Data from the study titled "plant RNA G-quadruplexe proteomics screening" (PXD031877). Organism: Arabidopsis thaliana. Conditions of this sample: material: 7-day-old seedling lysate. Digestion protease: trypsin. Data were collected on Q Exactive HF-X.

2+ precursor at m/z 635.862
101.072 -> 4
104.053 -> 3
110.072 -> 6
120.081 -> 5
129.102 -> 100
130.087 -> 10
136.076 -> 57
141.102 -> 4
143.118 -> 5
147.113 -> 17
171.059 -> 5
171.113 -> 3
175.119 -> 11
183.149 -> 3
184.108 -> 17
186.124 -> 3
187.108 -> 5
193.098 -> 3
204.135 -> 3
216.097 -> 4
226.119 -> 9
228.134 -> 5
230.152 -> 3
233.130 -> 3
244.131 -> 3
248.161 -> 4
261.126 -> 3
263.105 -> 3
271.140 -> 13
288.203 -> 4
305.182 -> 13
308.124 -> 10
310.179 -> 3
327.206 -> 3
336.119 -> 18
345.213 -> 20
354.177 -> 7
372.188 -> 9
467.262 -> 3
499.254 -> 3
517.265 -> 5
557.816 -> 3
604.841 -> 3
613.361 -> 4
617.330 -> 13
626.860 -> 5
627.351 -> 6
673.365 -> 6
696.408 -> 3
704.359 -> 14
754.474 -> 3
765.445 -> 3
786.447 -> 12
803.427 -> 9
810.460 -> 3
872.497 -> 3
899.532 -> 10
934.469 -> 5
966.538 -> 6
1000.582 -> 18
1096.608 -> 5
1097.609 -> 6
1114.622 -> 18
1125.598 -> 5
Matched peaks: 147.113 is y1 +K, 248.161 is y2 +T, 305.182 is y3 +G, 517.265 is y5 +PD, 673.365 is y6 +R, 786.447 is y7 +I, 899.532 is y8 +L, 1000.582 is y9 +T, 1114.622 is y10 +N, 557.816 is y10^2, 271.140 is b2 +[+57.0215]-VN, 372.188 is b3 +T, 966.538 is b8, 130.087 is y1-NH3, 230.152 is y2-H2O, 499.254 is y5-H2O, 1096.608 is y10-H2O, 354.177 is b3-H2O, 467.262 is b4-H2O, 129.102 is a1, 626.860 is precursor-H2O^2, 627.351 is precursor-NH3^2, 216.097 is internal NT, 1097.609 is y10-H2O iso1
Shortlist:
1. [+57.0215]-VNTLIRPDGTK (confidence 85%)
Molecular formula: C54H95N17O18
Intensity explained: 50%